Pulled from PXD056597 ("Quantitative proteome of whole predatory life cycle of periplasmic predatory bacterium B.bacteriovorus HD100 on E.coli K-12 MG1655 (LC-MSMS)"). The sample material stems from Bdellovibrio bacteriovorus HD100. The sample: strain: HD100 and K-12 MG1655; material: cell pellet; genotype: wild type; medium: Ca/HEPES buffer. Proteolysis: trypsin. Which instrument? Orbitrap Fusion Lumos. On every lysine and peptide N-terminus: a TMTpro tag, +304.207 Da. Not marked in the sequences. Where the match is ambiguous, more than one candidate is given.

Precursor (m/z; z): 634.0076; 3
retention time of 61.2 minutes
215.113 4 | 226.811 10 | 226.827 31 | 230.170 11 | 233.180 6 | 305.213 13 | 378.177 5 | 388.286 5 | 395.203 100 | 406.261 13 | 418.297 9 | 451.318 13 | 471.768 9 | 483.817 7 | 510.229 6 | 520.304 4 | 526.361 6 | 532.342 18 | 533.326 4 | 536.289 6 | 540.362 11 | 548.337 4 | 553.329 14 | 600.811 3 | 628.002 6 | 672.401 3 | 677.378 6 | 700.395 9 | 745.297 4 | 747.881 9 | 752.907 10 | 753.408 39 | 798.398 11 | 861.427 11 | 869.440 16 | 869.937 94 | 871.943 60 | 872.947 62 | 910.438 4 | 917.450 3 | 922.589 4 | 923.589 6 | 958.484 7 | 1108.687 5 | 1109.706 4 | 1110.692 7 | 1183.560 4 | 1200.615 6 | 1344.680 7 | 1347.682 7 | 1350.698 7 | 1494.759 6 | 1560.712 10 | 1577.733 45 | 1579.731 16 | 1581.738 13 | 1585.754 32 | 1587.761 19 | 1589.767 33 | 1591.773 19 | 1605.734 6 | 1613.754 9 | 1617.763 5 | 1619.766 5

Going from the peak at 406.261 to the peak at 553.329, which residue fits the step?
gap=147.068; residue=phenylalanine (F); residue mass=147.068

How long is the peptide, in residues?
Length: 10 residues.

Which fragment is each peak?
395.203 -> y3 +YGR | 510.229 -> y4 +D | 471.768 -> y5^2 +K | 536.289 -> y6^2 +E | 1200.615 -> y7 +E | 600.811 -> y7^2 | 1347.682 -> y8 +F | 1494.759 -> y9 +F | 747.881 -> y9^2 | 406.261 -> b1 +T | 553.329 -> b2 +F | 700.395 -> b3 +F | 958.484 -> b5 +EE | 753.408 -> b7^2 +KD | 215.113 -> y2-17 | 378.177 -> y3-17 | 672.401 -> a3 | 628.002 -> parent-18^3 | 677.378 -> int(EKD) | 305.213 -> tag ion

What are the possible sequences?
TFFEEKDYGR
ID confidence: firm, 99%

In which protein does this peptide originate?
Uncharacterized protein (pilF, Q6MGU2), residues 174 to 183.